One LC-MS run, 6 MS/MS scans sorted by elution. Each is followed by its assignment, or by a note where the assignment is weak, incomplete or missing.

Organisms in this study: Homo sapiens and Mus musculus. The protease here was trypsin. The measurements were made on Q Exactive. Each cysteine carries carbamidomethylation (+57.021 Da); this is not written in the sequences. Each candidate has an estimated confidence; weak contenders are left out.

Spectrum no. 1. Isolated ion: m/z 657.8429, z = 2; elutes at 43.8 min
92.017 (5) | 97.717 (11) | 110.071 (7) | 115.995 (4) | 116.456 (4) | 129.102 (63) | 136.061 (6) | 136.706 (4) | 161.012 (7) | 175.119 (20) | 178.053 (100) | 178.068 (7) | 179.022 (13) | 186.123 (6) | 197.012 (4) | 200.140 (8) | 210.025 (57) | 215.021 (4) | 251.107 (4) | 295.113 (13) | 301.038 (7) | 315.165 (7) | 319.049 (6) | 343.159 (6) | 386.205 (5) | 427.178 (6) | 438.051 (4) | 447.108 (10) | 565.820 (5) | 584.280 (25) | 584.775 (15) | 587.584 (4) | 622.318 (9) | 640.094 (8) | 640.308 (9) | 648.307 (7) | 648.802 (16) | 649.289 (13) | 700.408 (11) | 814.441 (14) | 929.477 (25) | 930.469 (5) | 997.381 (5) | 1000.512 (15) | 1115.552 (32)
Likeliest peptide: AKDAN(+0.98)NGNLQLR - fairly confident; alternatively AKDANN(+0.98)GNLQLR - doubtful
Same sequence; the site is what is uncertain.
Share of listed intensity explained: 24%; Taxon: Homo sapiens
Annotated peaks for the leading candidate: 175.119 is y1; 200.140 is b2; 315.165 is b3; 386.205 is b4; 622.318 is y11²⁺; 700.408 is y6; 814.441 is y7; 929.477 is y8; 1000.512 is y9; 1115.552 is y10

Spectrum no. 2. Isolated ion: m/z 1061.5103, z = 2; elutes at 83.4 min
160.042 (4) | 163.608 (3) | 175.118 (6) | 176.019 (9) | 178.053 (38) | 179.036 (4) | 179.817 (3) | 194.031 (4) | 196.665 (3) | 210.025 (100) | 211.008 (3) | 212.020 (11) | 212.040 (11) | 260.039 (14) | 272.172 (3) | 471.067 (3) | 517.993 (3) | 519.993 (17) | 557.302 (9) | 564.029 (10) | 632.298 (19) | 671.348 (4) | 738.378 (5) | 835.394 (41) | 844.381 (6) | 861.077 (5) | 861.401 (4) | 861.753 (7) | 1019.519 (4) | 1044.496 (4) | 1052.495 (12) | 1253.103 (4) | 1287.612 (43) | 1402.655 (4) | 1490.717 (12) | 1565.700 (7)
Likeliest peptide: ALRTDYN(+0.98)ASVSVPDSSGPER - fairly confident
Share of listed intensity explained: 37%
Annotated peaks: 175.118 is y1; 557.302 is b5; 632.298 is y6; 835.394 is b7; 844.381 is y8; 861.401 is b17²⁺; 1052.495 is precursor-H2O²⁺; 1287.612 is y13; 1402.655 is y14; 1490.717 is b14; 1565.700 is y15

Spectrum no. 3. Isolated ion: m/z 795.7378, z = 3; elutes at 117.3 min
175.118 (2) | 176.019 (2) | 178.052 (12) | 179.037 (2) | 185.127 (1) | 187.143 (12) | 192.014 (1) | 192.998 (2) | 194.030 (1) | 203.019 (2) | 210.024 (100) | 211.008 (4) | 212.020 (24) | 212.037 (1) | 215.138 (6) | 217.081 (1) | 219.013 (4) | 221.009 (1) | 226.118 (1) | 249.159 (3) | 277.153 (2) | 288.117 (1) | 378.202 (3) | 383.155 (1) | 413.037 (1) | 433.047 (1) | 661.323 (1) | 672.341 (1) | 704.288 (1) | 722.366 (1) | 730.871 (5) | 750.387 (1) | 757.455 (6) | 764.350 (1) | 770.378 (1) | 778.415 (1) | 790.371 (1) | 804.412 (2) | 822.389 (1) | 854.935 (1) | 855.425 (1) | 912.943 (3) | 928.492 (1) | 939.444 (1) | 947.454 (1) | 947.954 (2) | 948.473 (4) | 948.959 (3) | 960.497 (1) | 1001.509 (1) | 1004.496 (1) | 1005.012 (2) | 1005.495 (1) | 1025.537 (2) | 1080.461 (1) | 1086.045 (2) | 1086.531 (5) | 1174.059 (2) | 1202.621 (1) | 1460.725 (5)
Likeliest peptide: DFILSKGYEM(+15.99)PGIIERLCAR with an M+1 precursor - tentative; alternatively DFILSKGYEMP(+15.99)GIIERLCAR with an M+1 precursor - doubtful
Same sequence; the site is what is uncertain.
Annotated peaks for the leading candidate: 175.118 is y1; 722.366 is y12-NH3²⁺; 730.871 is y12²⁺; 804.412 is y6; 855.425 is b15²⁺; 948.473 is y16²⁺; 1005.012 is y17²⁺; 1460.725 is y12

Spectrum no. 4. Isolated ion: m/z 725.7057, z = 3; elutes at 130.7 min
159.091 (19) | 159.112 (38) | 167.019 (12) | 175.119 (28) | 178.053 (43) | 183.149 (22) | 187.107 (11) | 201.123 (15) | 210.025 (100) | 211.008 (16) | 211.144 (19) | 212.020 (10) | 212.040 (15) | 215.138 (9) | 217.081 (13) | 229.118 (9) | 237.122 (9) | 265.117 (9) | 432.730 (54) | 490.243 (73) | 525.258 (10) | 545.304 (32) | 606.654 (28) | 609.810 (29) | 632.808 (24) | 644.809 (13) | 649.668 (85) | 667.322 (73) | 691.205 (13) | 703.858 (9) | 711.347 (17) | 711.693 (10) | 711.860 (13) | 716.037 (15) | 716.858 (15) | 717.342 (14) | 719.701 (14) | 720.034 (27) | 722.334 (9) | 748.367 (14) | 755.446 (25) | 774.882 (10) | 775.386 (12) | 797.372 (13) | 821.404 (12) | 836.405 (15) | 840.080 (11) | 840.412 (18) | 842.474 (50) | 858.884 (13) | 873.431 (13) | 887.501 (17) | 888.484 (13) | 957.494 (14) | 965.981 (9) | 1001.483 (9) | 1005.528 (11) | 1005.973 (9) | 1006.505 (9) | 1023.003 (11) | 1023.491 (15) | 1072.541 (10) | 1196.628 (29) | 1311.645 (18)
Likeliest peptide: IDELRLFPPDDSPLPVSSR with a sodium ion in place of a proton (+21.982 Da); the site is not settled - fairly confident
Annotated peaks: 175.119 is y1; 201.123 is a2; 229.118 is b2; 490.243 is y9²⁺; 545.304 is y5; 606.654 is y16³⁺; 644.809 is y12²⁺; 649.668 is y17³⁺; 667.322 is b11²⁺; 719.701 is precursor-H2O³⁺; 720.034 is precursor-NH3³⁺; 755.446 is y7; 774.882 is y14²⁺; 775.386 is y14²⁺ 13C; 842.474 is y8; 887.501 is b7; 1023.003 is y18-NH3²⁺; 1196.628 is b10

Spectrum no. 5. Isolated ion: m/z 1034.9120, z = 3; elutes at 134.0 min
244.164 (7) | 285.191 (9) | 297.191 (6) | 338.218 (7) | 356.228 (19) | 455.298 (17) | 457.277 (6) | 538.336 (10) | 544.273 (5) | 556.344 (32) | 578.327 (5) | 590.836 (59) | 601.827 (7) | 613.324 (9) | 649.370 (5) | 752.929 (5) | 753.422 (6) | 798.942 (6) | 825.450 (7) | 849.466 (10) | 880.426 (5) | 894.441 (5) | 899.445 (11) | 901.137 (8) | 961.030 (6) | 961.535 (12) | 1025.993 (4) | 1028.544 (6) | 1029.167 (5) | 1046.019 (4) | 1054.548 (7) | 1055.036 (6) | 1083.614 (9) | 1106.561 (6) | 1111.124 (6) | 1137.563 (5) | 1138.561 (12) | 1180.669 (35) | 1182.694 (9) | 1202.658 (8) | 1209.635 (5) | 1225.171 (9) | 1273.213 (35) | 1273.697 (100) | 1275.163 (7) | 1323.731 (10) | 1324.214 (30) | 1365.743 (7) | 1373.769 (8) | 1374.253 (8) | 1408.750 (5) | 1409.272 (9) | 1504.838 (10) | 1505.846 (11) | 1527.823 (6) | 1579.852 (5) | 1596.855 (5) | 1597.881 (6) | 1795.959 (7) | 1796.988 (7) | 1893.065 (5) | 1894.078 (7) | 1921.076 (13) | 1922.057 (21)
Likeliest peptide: no reliable match

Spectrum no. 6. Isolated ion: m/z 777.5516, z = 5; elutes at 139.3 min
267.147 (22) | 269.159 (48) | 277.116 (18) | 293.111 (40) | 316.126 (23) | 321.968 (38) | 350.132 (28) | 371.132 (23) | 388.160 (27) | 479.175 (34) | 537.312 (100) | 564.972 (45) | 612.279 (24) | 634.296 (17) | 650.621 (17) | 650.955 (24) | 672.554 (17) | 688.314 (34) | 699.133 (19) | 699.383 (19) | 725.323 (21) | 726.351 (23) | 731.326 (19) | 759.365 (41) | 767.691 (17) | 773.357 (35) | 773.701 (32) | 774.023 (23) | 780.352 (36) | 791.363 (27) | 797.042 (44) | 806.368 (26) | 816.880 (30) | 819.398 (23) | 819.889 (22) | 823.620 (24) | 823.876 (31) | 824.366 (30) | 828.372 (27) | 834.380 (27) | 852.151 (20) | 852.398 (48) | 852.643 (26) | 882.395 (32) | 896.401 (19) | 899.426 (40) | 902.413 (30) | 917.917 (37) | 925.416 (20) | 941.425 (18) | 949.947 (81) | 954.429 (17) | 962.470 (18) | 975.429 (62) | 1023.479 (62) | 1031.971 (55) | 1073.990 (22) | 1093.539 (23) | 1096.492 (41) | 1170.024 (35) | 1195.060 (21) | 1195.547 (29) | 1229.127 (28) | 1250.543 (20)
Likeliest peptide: ADYEIASKEQDFFFELDAMDHLQSFIADCDRR with an M+1 precursor - leaning; alternatively ADYEIASKEQ(+0.98)DFFFELDAMDHLQSFIADCDRR - doubtful
The extra dalton could be deamidation or an isotope peak.
Annotated peaks for the leading candidate: 350.132 is b3; 388.160 is y6-NH3²⁺; 479.175 is b4; 612.279 is y15³⁺; 634.296 is y10²⁺; 650.621 is y16³⁺; 650.955 is y16³⁺ 13C; 688.314 is y17³⁺; 731.326 is y18³⁺; 759.365 is y12²⁺; 780.352 is y19³⁺; 816.880 is y13²⁺; 882.395 is y14²⁺; 917.917 is y15²⁺; 975.429 is y16²⁺; 1031.971 is y17²⁺; 1096.492 is y18²⁺; 1170.024 is y19²⁺; 1250.543 is b11